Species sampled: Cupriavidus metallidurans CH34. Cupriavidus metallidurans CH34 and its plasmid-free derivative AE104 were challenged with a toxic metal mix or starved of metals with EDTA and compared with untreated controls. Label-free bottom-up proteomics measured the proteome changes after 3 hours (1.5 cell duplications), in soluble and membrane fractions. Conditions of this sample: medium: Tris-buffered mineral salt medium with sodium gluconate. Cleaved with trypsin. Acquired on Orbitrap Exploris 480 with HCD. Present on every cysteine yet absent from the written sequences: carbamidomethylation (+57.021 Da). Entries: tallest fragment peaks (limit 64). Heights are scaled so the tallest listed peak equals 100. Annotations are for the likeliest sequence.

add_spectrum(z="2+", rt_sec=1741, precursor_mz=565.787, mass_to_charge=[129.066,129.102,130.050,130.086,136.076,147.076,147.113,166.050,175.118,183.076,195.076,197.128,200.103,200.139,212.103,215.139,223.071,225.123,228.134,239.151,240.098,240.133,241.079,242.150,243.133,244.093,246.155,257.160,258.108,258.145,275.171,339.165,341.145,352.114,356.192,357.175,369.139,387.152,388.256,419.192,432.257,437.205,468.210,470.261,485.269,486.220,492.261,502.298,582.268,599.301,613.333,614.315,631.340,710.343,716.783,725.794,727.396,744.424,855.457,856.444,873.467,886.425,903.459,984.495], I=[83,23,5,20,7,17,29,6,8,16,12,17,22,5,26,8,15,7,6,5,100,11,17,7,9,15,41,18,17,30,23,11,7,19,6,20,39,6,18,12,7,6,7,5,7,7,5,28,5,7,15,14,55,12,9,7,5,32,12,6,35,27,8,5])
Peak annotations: 240.098 (b2-H2O), 631.340 (y5), 369.139 (b3-H2O), 873.467 (y7), 744.424 (y6), 258.145 (y2-NH3), 147.113 (y1), 502.298 (y4), 129.102 (y1-H2O), 275.171 (y2), 130.086 (y1-NH3), 357.175 (internal IEN), 257.160 (y2-H2O), 388.256 (y3), 258.108 (b2), 241.079 (b2-NH3), 244.093 (internal EN), 613.333 (y5-H2O), 614.315 (y5-NH3), 855.457 (y7-H2O), 339.165 (internal IEN-H2O), 243.133 (internal EI), 215.139 (internal EI-CO), 242.150 (internal LQ), 485.269 (y4-NH3), 225.123 (internal EI-H2O), 486.220 (internal EIEN), 856.444 (y7-NH3), 387.152 (b3), 228.134 (internal NL), 356.192 (internal NLQ), 200.139 (internal NL-CO), 727.396 (y6-NH3), 470.261 (internal IENL), 492.261 (y8-H2O^2), 984.495 (y8-NH3)
Candidate sequences: {"EQEIENLQK": "very high"}
Mods: none
Chemical formula: C47H79N13O19
Backbone bonds with an ion: 7 of 8
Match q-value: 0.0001
Protein: Chromosome partition protein Smc (smc, Q1LNG7)